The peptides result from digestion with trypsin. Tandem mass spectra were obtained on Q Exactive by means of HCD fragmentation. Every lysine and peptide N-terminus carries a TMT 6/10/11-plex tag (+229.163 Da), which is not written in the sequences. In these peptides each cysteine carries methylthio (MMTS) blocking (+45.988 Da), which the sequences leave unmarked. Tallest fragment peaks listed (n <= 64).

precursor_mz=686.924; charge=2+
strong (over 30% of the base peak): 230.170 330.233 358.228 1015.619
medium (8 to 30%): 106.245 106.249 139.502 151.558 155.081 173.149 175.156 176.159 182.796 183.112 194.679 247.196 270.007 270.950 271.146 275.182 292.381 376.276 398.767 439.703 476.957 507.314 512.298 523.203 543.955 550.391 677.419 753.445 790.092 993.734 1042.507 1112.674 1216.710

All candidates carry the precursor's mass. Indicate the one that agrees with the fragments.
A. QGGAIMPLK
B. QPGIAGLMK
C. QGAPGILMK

The peptide is QPGIAGLMK (B). For the b and y ions, the match counts are 3 for A, 7 for B and 5 for C.

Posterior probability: 0.99
What each peak is: {"y1 +K": 376.276, "y2 +M": 507.314, "y4 +GL": 677.419, "y8": 1015.619, "b1 +Q": 358.228, "b3 +PG": 512.298, "b6 +IAG": 753.445, "a1": 330.233, "int(PG)": 155.081, "whole tag": 230.170}